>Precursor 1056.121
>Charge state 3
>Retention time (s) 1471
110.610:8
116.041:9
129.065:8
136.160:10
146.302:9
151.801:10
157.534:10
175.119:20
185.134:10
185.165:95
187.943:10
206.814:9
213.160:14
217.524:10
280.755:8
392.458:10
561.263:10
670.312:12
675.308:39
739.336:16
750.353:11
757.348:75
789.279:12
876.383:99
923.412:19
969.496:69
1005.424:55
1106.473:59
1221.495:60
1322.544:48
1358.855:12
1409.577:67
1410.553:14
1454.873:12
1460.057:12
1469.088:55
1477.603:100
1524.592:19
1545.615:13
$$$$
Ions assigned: y(1) = 175.12, a(2) = 185.17, b(2) = 213.16, y(4) = 561.26, internal-PSEREA = 670.31, y(5) = 675.31, y(7) = 876.38, b(9) = 969.50, y(8) = 1005.42, y(9) = 1106.47, y(10) = 1221.50, y(11) = 1322.54, y(12) = 1409.58, y(26)-17^2 = 1469.09, y(26)^2 = 1477.60, y(13) = 1524.59
Top hit: LVPSEREASPSNSC[Carbamidomethyl]QDSTDTESNNEEQR - highly likely, 90%
Modified residues: carbamidomethylation on C14
Theoretical neutral mass: 3165.3389 Da
Share of listed intensity explained: 72%
Bonds covered: 12 of 27
Protein's organism: Homo sapiens
Neutral mass: 3165.341 Da

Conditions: Sample from Homo sapiens. Sample details: material: T lymphocyte nuclei; extract: TiO2 phosphopeptide enrichment; silac mix: resting vs IL-2 stimulated 5 min. Digestion protease: trypsin. MS2 fragmentation method: HCD.